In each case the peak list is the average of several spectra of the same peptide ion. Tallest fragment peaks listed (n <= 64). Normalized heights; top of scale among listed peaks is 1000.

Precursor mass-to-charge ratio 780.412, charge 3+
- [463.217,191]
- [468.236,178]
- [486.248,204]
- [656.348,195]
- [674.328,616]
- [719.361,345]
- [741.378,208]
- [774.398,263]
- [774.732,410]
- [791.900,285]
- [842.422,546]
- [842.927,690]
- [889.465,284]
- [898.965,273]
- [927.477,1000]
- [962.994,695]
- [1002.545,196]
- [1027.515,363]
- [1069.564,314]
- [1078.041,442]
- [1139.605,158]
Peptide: ALTEAGLTTENVHIVEVVGSGSR [0.99]
Chemical formula: C99H167N29O36; Matched intensity: 84%; Backbone bonds with an ion: 12 of 22; Order not shown by the fragments: A1-L2, E10-V12, V15-V18, G19-R23
Peaks accounted for: y5 (463.217); b5-18 (468.236); b5 (486.248); b7 (656.348); y14^2 (741.378); precursor-18^3 (774.398); precursor-17^3 (774.732); y15^2 (791.900); y16^2 (842.422); y16^2 isotope (842.927); y9 (889.465); y17^2 (898.965); y18^2 (927.477); y19^2 (962.994); y10 (1002.545); y20^2 (1027.515); y21^2 (1078.041); y11 (1139.605)

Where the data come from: The sample under study is from Zea mays. Which fragmentation method? CID.